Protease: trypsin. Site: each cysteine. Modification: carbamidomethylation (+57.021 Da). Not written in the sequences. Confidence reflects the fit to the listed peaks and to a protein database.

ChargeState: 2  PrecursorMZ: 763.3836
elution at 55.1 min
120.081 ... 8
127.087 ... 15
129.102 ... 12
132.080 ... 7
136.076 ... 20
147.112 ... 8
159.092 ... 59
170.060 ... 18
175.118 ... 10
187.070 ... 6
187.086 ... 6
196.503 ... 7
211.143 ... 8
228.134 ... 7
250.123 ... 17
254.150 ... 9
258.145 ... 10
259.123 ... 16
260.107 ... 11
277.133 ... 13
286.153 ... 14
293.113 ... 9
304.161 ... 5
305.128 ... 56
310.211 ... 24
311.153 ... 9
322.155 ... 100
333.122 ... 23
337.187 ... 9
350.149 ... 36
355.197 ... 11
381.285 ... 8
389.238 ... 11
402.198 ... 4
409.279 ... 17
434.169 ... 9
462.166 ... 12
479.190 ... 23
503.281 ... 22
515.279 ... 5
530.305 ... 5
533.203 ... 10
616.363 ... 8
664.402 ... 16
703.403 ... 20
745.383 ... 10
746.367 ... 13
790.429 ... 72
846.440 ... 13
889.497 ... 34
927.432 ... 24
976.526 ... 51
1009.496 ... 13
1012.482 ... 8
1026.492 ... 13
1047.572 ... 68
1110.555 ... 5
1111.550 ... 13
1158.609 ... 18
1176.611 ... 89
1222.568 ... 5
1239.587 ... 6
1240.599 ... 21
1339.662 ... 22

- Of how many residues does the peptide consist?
  Peptide length = 13 residues.

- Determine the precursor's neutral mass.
  1524.753 Da = 2 × (m/z − 1.00728).

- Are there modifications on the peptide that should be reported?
  No.

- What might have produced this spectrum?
  WYEASVSSLNLEK 0.99

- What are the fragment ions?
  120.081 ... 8 unknown
127.087 ... 15 unknown
129.102 ... 12 y1-H2O
132.080 ... 7 unknown
136.076 ... 20 immonium Y
147.112 ... 8 y1
159.092 ... 59 immonium W
170.060 ... 18 unknown
175.118 ... 10 unknown
187.070 ... 6 unknown
187.086 ... 6 unknown
196.503 ... 7 unknown
211.143 ... 8 unknown
228.134 ... 7 internal LN
250.123 ... 17 unknown
254.150 ... 9 unknown
258.145 ... 10 y2-H2O
259.123 ... 16 unknown
260.107 ... 11 unknown
277.133 ... 13 unknown
286.153 ... 14 unknown
293.113 ... 9 internal YE
304.161 ... 5 unknown
305.128 ... 56 unknown
310.211 ... 24 unknown
311.153 ... 9 unknown
322.155 ... 100 a2
333.122 ... 23 unknown
337.187 ... 9 unknown
350.149 ... 36 b2
355.197 ... 11 unknown
381.285 ... 8 unknown
389.238 ... 11 y3
402.198 ... 4 internal SSLN
409.279 ... 17 unknown
434.169 ... 9 unknown
462.166 ... 12 unknown
479.190 ... 23 b3
503.281 ... 22 y4
515.279 ... 5 y10-H2O^2
530.305 ... 5 unknown
533.203 ... 10 unknown
616.363 ... 8 y5
664.402 ... 16 unknown
703.403 ... 20 y6
745.383 ... 10 unknown
746.367 ... 13 unknown
790.429 ... 72 y7
846.440 ... 13 unknown
889.497 ... 34 y8
927.432 ... 24 unknown
976.526 ... 51 y9
1009.496 ... 13 unknown
1012.482 ... 8 unknown
1026.492 ... 13 unknown
1047.572 ... 68 y10
1110.555 ... 5 unknown
1111.550 ... 13 unknown
1158.609 ... 18 y11-H2O
1176.611 ... 89 y11
1222.568 ... 5 unknown
1239.587 ... 6 unknown
1240.599 ... 21 unknown
1339.662 ... 22 y12

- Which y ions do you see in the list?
  y1, y3, y4, y5, y6, y7, y8, y9, y10, y11 and y12.

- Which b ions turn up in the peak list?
  b2 and b3.